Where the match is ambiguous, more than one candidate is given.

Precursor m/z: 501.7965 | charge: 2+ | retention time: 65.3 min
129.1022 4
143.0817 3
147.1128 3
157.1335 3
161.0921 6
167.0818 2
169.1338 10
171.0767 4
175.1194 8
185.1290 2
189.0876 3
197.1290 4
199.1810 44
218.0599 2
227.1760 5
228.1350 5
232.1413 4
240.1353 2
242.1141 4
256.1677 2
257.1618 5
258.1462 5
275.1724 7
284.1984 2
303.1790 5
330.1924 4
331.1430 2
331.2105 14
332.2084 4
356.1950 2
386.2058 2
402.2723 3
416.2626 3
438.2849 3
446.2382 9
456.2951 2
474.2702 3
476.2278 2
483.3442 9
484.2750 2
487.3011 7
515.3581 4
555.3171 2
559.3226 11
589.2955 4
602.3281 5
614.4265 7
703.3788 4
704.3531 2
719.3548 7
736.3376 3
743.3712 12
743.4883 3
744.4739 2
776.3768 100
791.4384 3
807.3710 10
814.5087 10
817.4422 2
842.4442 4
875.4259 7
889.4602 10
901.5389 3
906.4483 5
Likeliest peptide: TSAEVIAALK, probability 0.90
Chemical formula: C44H79N11O15; Share of listed intensity explained: 12%; Bond coverage: 6 of 9; Protein's organism: Mycobacterium tuberculosis
Fragment assignments: y1 (147.1128); y4 (402.2723); y5 (515.3581); y6 (614.4265); y8 (814.5087); y9 (901.5389); b2 (189.0876); y1-H2O (129.1022); b2-H2O (171.0767); b3-H2O (242.1141); a2 (161.0921)

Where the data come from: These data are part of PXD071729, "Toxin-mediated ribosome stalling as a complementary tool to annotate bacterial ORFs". The sample is from Mycobacterium tuberculosis H37Rv. Proteins were subjected to digestion with trypsin. Acquired on Orbitrap Eclipse.